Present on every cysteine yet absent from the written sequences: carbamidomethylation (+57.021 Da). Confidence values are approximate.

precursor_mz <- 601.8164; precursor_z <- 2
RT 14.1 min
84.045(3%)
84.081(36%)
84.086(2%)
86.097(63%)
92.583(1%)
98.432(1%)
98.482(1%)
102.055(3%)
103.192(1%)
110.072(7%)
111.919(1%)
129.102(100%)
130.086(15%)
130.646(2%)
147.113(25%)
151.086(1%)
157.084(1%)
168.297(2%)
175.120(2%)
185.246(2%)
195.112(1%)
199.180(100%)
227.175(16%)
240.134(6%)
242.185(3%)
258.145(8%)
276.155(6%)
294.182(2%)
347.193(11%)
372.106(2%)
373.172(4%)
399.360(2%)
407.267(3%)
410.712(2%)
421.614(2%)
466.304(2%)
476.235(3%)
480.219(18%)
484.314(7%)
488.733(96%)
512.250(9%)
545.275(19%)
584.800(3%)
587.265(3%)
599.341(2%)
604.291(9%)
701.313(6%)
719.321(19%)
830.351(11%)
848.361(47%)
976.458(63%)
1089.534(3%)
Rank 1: LIKEDQEAEK
Estimated confidence: 99%
Alternatives: nothing close
PTMs: none; Chemical formula: C51H87N13O20; Monoisotopic mass: 1201.6190 Da; Explained intensity: 93%; Organism: Homo sapiens; Measured neutral mass: 1201.618 Da; Residues whose order the peaks leave open: none
Marked peaks: 199.180 = a2; 129.102 = y1-H2O; 488.733 = y8^2; 86.097 = imm. L/I; 976.458 = y8; 848.361 = y7; 84.081 = imm. K-NH3; 147.113 = y1; 719.321 = y6; 545.275 = y9^2; 480.219 = y8-NH3^2; 227.175 = b2; 130.086 = y1-NH3; 347.193 = y3; 830.351 = y7-H2O; 604.291 = y5; 258.145 = y2-H2O; 484.314 = b4; 276.155 = y2; 701.313 = y6-H2O; 373.172 = int(KED); 476.235 = y4; 587.265 = y5-NH3; 1089.534 = y9; 102.055 = imm. E; 84.045 = imm. E-H2O; 242.185 = int(IK); 599.341 = b5; 466.304 = b4-H2O

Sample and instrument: The specimen is from Homo sapiens. Conditions of this sample: material: peripheral blood mononuclear cell nuclear extract; treatment: none (nuclear proteome); extract: nuclear extract, FASP digest; method: label-free, SAX fractionation; fraction: SAX pH 8. The protease here was trypsin. Method used for fragmentation: HCD.